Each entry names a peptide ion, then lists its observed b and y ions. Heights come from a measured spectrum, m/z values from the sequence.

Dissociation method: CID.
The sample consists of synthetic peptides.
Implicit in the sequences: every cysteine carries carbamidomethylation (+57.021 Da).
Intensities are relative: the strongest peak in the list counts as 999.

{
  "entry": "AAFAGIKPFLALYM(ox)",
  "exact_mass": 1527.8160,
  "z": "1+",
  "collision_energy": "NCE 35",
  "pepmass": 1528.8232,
  "peaks": [[513.238, 9, "y4"], [531.293, 138, "b6"], [626.322, 9, "y5"], [659.388, 68, "b7"], [756.440, 11, "b8"], [773.390, 15, "y6"], [870.443, 325, "y7"], [903.509, 47, "b9"], [998.538, 199, "y8"], [1016.593, 252, "b10"], [1087.630, 343, "b11"], [1111.622, 20, "y9"], [1168.643, 101, "y10"], [1200.714, 627, "b12"], [1239.681, 60, "y11"], [1363.777, 999, "b13"], [1386.749, 97, "y12"]]
}

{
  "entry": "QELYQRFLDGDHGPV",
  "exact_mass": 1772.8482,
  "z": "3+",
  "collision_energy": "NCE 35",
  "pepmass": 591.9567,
  "peaks": [[205.113, 4, "y4++"], [215.139, 222, "y2"], [258.108, 53, "b2"], [272.160, 209, "y3"], [291.138, 20, "y6++"], [348.651, 68, "y7++"], [371.193, 51, "b3"], [405.193, 58, "y8++"], [409.219, 101, "y4"], [478.727, 73, "y9++"], [483.246, 77, "b7++"], [524.246, 58, "y5"], [534.256, 114, "b4"], [539.788, 117, "b8++"], [556.778, 721, "y10++"], [581.268, 594, "y6"], [597.301, 15, "b9++"], [620.807, 983, "y11++"], [625.812, 30, "b10++"], [662.314, 33, "b5"], [683.325, 28, "b11++"], [696.295, 901, "y7"], [702.339, 986, "y12++"], [751.855, 91, "b12++"], [758.881, 999, "y13++"], [780.365, 110, "b13++"], [809.379, 182, "y8"], [818.416, 25, "b6"], [823.402, 121, "y14++"], [956.447, 67, "y9"], [965.484, 8, "b7"], [1078.568, 5, "b8"], [1112.548, 1, "y10"], [1193.595, 3, "b9"], [1240.607, 2, "y11"], [1250.616, 10, "b10"], [1365.643, 4, "b11"]]
}

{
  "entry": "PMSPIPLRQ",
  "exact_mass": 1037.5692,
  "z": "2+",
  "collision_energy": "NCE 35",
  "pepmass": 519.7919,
  "peaks": [[147.076, 2, "y1"], [229.101, 351, "b2"], [257.161, 24, "y4++"], [303.178, 33, "y2"], [313.703, 49, "y5++"], [316.133, 493, "b3"], [362.229, 70, "y6++"], [405.745, 221, "y7++"], [413.185, 35, "b4"], [416.262, 17, "y3"], [446.757, 95, "b8++"], [471.265, 48, "y8++"], [513.314, 655, "y4"], [526.269, 41, "b5"], [623.322, 37, "b6"], [626.398, 51, "y5"], [723.451, 913, "y6"], [736.406, 22, "b7"], [810.483, 999, "y7"], [892.507, 44, "b8"], [941.524, 64, "y8"]]
}

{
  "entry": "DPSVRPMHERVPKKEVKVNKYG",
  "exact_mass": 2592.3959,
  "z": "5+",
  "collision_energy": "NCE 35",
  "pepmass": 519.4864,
  "peaks": [[184.102, 1, "y3++"], [213.087, 20, "b2"], [239.103, 11, "y2"], [241.124, 1, "y4++"], [269.829, 2, "y7+++"], [278.148, 3, "b5++"], [290.658, 4, "y5++"], [300.119, 7, "b3"], [354.706, 8, "y6++"], [355.541, 13, "y9+++"], [367.198, 5, "y3"], [392.195, 6, "b7++"], [398.240, 2, "y10+++"], [399.187, 2, "b4"], [404.240, 86, "y7++"], [430.591, 3, "y11+++"], [435.556, 4, "b11+++"], [460.724, 8, "b8++"], [467.907, 6, "b12+++"], [468.761, 11, "y8++"], [481.241, 13, "y4"], [510.605, 48, "b13+++"], [515.647, 1, "y13+++"], [525.245, 4, "b9++"], [532.809, 13, "y9++"], [553.303, 11, "b14+++"], [555.289, 5, "b5"], [580.309, 27, "y5"], [596.318, 999, "b15+++"], [596.856, 999, "y10++"], [603.296, 5, "b10++"], [604.348, 23, "y15+++"], [629.340, 21, "b16+++"], [645.382, 4, "y11++"], [648.028, 5, "y16+++"], [652.341, 2, "b6"], [652.830, 9, "b11++"], [680.379, 40, "y17+++"], [701.356, 3, "b12++"], [708.404, 10, "y6"], [743.076, 3, "b19+++"], [765.404, 12, "b13++"], [765.435, 12, "y19+++"], [772.967, 1, "y13++"], [783.382, 2, "b7"], [785.774, 1, "b20+++"], [794.446, 2, "y20+++"], [807.472, 2, "y7"], [829.451, 2, "b14++"], [837.489, 1, "y14++"], [840.129, 1, "b21+++"], [893.973, 1, "b15++"], [920.441, 1, "b8"], [936.515, 2, "y8"], [943.507, 1, "b16++"], [971.538, 1, "y16++"], [1007.554, 1, "b17++"], [1049.483, 1, "b9"], [1064.610, 1, "y9"], [1147.649, 1, "y19++"], [1191.165, 1, "y20++"], [1192.705, 1, "y10"]]
}

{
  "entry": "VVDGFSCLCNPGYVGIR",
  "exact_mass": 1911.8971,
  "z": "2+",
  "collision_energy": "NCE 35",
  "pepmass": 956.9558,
  "peaks": [[288.203, 11, "y2"], [345.224, 147, "y3"], [371.193, 21, "b4"], [444.293, 192, "y4"], [518.256, 56, "y9++"], [518.261, 56, "b5"], [605.293, 56, "b6"], [607.356, 95, "y5"], [654.813, 27, "y11++"], [664.378, 77, "y6"], [698.329, 63, "y12++"], [761.430, 999, "y7"], [765.324, 54, "b7"], [771.863, 83, "y13++"], [800.374, 220, "y14++"], [857.887, 453, "y15++"], [875.473, 445, "y8"], [878.408, 152, "b8"], [907.422, 49, "y16++"], [1035.504, 385, "y9"], [1038.438, 171, "b9"], [1148.588, 324, "y10"], [1152.481, 391, "b10"], [1249.534, 26, "b11"], [1306.555, 51, "b12"], [1308.619, 248, "y11"], [1395.651, 258, "y12"], [1469.619, 159, "b13"], [1542.719, 24, "y13"], [1568.687, 221, "b14"], [1599.741, 6, "y14"], [1625.709, 23, "b15"], [1714.768, 19, "y15"], [1738.793, 85, "b16"], [1813.836, 2, "y16"]]
}

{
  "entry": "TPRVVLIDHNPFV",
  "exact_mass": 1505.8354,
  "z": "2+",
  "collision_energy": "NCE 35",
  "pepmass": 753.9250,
  "peaks": [[265.155, 78, "y2"], [355.209, 21, "b3"], [362.207, 409, "y3"], [390.261, 9, "b7++"], [421.214, 5, "y7++"], [454.277, 31, "b4"], [476.250, 172, "y4"], [516.303, 236, "b9++"], [527.290, 240, "y9++"], [553.346, 124, "b5"], [573.325, 899, "b10++"], [613.309, 290, "y5"], [621.851, 405, "b11++"], [654.875, 75, "y11++"], [666.430, 163, "b6"], [695.385, 999, "b12++"], [703.401, 49, "y12++"], [728.336, 448, "y6"], [779.514, 624, "b7"], [841.420, 90, "y7"], [894.541, 465, "b8"], [954.504, 104, "y8"], [1031.600, 373, "b9"], [1053.573, 19, "y9"], [1145.643, 982, "b10"], [1152.641, 32, "y10"], [1242.695, 1, "b11"], [1308.742, 2, "y11"], [1405.795, 1, "y12"]]
}

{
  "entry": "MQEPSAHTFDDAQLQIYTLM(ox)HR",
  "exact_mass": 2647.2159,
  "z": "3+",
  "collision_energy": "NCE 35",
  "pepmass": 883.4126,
  "peaks": [[260.106, 26, "b2"], [312.178, 51, "y2"], [337.176, 13, "y5++"], [389.149, 86, "b3"], [391.169, 14, "b7++"], [418.708, 22, "y6++"], [459.213, 70, "y3"], [475.250, 39, "y7++"], [486.202, 32, "b4"], [515.227, 17, "b9++"], [539.279, 29, "y8++"], [572.297, 118, "y4"], [573.234, 41, "b5"], [595.821, 62, "y9++"], [630.253, 38, "b11++"], [644.271, 39, "b6"], [659.850, 42, "y10++"], [673.345, 188, "y5"], [695.369, 125, "y11++"], [729.801, 96, "b13++"], [752.882, 181, "y12++"], [781.330, 130, "b7"], [786.343, 201, "b14++"], [836.408, 537, "y6"], [850.373, 444, "b15++"], [906.915, 111, "b16++"], [934.454, 78, "y15++"], [949.492, 238, "y7"], [988.446, 40, "b17++"], [1002.983, 175, "y16++"], [1029.446, 61, "b9"], [1038.502, 116, "y17++"], [1038.970, 116, "b18++"], [1077.551, 200, "y8"], [1082.018, 46, "y18++"], [1095.512, 87, "b19++"], [1130.544, 999, "y19++"], [1144.473, 101, "b10"], [1169.030, 23, "b20++"], [1190.635, 150, "y9"], [1195.066, 161, "y20++"], [1237.559, 53, "b21++"], [1259.500, 78, "b11"], [1318.694, 16, "y10"], [1330.537, 56, "b12"], [1389.731, 31, "y11"], [1458.595, 62, "b13"], [1504.758, 21, "y12"], [1571.679, 38, "b14"], [1619.785, 34, "y13"], [1699.738, 21, "b15"], [1812.822, 9, "b16"]]
}

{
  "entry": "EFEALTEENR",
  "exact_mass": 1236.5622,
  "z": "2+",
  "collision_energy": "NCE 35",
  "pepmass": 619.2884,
  "peaks": [[175.119, 4, "y1"], [277.118, 34, "b2"], [289.162, 63, "y2"], [324.651, 2, "y5++"], [381.193, 4, "y6++"], [406.161, 40, "b3"], [416.712, 8, "y7++"], [418.204, 164, "y3"], [477.198, 44, "b4"], [481.233, 29, "y8++"], [547.247, 332, "y4"], [554.767, 21, "y9++"], [590.282, 187, "b5"], [648.295, 999, "y5"], [691.330, 53, "b6"], [761.379, 334, "y6"], [820.372, 24, "b7"], [832.416, 206, "y7"], [949.415, 19, "b8"], [961.458, 108, "y8"], [1063.458, 10, "b9"], [1108.527, 4, "y9"]]
}

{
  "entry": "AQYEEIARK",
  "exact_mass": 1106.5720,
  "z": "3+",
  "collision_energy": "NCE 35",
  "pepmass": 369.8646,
  "peaks": [[147.113, 3, "y1"], [152.111, 1, "y2++"], [187.629, 2, "y3++"], [200.103, 111, "b2"], [244.171, 61, "y4++"], [303.214, 3, "y2"], [308.692, 14, "y5++"], [363.166, 7, "b3"], [373.214, 1, "y6++"], [374.251, 8, "y3"], [454.745, 999, "y7++"], [487.335, 7, "y4"], [492.209, 4, "b4"], [518.775, 52, "y8++"], [616.378, 9, "y5"], [621.251, 10, "b5"], [734.336, 1, "b6"], [745.420, 1, "y6"], [908.484, 1, "y7"]]
}

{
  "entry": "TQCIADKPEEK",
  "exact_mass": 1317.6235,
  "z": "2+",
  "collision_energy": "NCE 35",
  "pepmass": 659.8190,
  "peaks": [[230.114, 181, "b2"], [276.155, 156, "y2"], [315.676, 4, "y5++"], [373.190, 20, "y6++"], [390.144, 217, "b3"], [405.198, 16, "y3"], [408.709, 4, "y7++"], [409.197, 2, "b7++"], [457.724, 6, "b8++"], [465.251, 10, "y8++"], [502.251, 426, "y4"], [503.228, 187, "b4"], [522.245, 4, "b9++"], [545.266, 462, "y9++"], [574.265, 65, "b5"], [609.295, 28, "y10++"], [630.346, 999, "y5"], [689.292, 372, "b6"], [745.373, 233, "y6"], [816.410, 613, "y7"], [817.387, 316, "b7"], [914.440, 8, "b8"], [929.494, 335, "y8"], [1043.483, 262, "b9"], [1089.525, 533, "y9"], [1172.525, 110, "b10"], [1217.583, 1, "y10"]]
}

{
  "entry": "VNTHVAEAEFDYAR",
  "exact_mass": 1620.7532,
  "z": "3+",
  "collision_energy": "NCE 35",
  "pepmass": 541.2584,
  "peaks": [[175.119, 21, "y1"], [205.113, 1, "y3++"], [214.119, 18, "b2"], [246.156, 103, "y2"], [276.150, 2, "b5++"], [311.669, 15, "b6++"], [315.166, 4, "b3"], [336.161, 429, "y5++"], [376.190, 51, "b7++"], [400.682, 47, "y6++"], [409.219, 357, "y3"], [411.709, 155, "b8++"], [436.201, 103, "y7++"], [452.225, 57, "b4"], [476.230, 545, "b9++"], [500.722, 58, "y8++"], [524.246, 694, "y4"], [536.241, 21, "y9++"], [549.764, 47, "b10++"], [551.294, 47, "b5"], [585.775, 17, "y10++"], [607.278, 157, "b11++"], [622.331, 84, "b6"], [654.304, 23, "y11++"], [671.315, 999, "y5"], [688.810, 26, "b12++"], [704.828, 101, "y12++"], [724.328, 72, "b13++"], [751.373, 182, "b7"], [761.850, 55, "y13++"], [800.357, 163, "y6"], [822.410, 189, "b8"], [871.394, 58, "y7"], [951.453, 308, "b9"], [1000.437, 27, "y8"], [1071.474, 1, "y9"], [1098.521, 4, "b10"], [1170.543, 1, "y10"], [1213.548, 2, "b11"]]
}

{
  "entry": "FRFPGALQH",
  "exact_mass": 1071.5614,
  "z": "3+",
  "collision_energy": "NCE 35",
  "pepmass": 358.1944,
  "peaks": [[142.571, 1, "y2++"], [152.592, 1, "b2++"], [156.077, 125, "y1"], [199.113, 207, "y3++"], [226.126, 24, "b3++"], [234.632, 196, "y4++"], [263.143, 2, "y5++"], [274.653, 57, "b4++"], [284.135, 120, "y2"], [303.163, 513, "b5++"], [304.177, 64, "b2"], [311.669, 141, "y6++"], [338.682, 999, "b6++"], [385.203, 133, "y7++"], [395.224, 263, "b7++"], [397.219, 608, "y3"], [451.245, 286, "b3"], [459.253, 53, "b8++"], [463.254, 142, "y8++"], [468.257, 344, "y4"], [525.278, 261, "y5"], [605.319, 190, "b5"], [622.331, 8, "y6"], [676.357, 136, "b6"], [769.399, 1, "y7"], [789.441, 2, "b7"]]
}

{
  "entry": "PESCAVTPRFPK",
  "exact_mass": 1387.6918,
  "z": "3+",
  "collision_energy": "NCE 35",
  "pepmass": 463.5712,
  "peaks": [[147.113, 6, "y1"], [196.121, 1, "y3++"], [227.103, 123, "b2"], [244.166, 18, "y2"], [274.171, 1, "y4++"], [314.135, 59, "b3"], [322.698, 82, "y5++"], [373.221, 177, "y6++"], [391.234, 8, "y3"], [422.756, 19, "y7++"], [474.165, 32, "b4"], [499.740, 20, "b9++"], [538.289, 39, "y9++"], [545.202, 131, "b5"], [547.335, 15, "y4"], [573.274, 118, "b10++"], [581.805, 999, "y10++"], [621.800, 19, "b11++"], [644.271, 375, "b6"], [644.388, 375, "y5"], [646.327, 491, "y11++"], [745.319, 163, "b7"], [745.436, 163, "y6"], [842.371, 1, "b8"], [844.504, 27, "y7"], [915.541, 21, "y8"], [998.472, 1, "b9"], [1075.572, 1, "y9"], [1145.541, 1, "b10"], [1162.604, 1, "y10"]]
}